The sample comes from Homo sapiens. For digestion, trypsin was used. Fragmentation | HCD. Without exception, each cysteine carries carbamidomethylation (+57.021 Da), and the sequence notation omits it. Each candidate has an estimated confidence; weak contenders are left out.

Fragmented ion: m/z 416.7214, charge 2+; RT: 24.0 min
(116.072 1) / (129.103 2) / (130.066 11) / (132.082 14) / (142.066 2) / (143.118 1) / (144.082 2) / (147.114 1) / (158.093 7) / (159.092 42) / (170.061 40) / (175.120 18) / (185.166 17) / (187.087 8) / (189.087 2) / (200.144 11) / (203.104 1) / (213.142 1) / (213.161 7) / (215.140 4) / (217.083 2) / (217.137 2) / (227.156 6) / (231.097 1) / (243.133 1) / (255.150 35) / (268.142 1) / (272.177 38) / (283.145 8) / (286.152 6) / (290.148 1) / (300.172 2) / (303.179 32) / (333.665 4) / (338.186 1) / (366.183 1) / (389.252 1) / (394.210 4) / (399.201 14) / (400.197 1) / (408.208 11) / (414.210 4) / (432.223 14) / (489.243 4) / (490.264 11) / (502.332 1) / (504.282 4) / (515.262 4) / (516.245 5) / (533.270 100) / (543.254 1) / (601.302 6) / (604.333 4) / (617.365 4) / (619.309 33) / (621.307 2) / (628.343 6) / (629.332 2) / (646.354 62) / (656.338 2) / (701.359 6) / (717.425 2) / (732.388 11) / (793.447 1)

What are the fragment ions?
175.120 y1 +R, 303.179 y2 +Q, 432.223 y3 +E, 533.270 y4 +T, 646.354 y5 +L, 300.172 b2 +WL, 158.093 y1-17, 286.152 y2-17, 414.210 y3-18, 515.262 y4-18, 516.245 y4-17, 628.343 y5-18, 629.332 y5-17, 272.177 a2, 408.208 prec-17^2, 203.104 internal-TE-28, 215.140 internal-LT, 231.097 internal-TE, 159.092 imm. W

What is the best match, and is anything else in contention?
WLTEQR
Probability correct: 99%

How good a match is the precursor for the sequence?
Theoretical m/z = 416.7192, thus error = +5.2 ppm.

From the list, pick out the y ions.
y1, y2, y3, y4 and y5.

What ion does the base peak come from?
The peak at m/z 533.270 comes from y4, that is, the last 4 residues (TEQR), charge 1+.